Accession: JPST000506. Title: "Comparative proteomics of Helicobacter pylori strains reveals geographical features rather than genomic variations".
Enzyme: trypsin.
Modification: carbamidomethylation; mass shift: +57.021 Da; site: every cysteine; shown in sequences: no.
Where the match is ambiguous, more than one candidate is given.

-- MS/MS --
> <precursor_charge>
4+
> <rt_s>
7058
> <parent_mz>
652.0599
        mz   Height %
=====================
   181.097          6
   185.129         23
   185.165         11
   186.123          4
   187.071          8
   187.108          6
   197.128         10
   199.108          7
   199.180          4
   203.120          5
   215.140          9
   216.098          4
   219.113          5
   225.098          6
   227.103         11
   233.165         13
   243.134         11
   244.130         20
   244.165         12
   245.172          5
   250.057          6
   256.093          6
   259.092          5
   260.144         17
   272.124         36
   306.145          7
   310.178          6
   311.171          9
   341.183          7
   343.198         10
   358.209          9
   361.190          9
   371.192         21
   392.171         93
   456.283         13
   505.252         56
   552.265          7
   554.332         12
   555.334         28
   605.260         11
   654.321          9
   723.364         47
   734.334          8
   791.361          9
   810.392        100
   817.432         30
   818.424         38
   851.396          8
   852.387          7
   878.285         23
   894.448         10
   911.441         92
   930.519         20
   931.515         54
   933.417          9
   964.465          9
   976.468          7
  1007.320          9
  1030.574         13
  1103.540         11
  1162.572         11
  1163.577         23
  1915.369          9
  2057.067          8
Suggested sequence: MKTEDFHHVIDNNLTSAFIGCR
P(correct): 0.90
PTMs: only the fixed ones; Chemical formula: C112H173N33O35S2; Calculated mass: 2604.2213 Da; Intensity explained: 44%; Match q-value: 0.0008; Order not fixed by the main ion series: M1-K2, E4-D5, F6-N12, A17-F18, G20-R22
Assigned peaks: 181.097: b3^2 | 197.128: int LT-H2O | 215.140: int LT | 219.113: int AF | 260.144: b2 | 306.145: int SAF | 361.190: b3 | 392.171: y3 | 505.252: y4 | 605.260: b5 | 723.364: y6 | 734.334: b12^2 | 791.361: b13^2 | 810.392: y7 | 911.441: y8 | 933.417: b16-NH3^2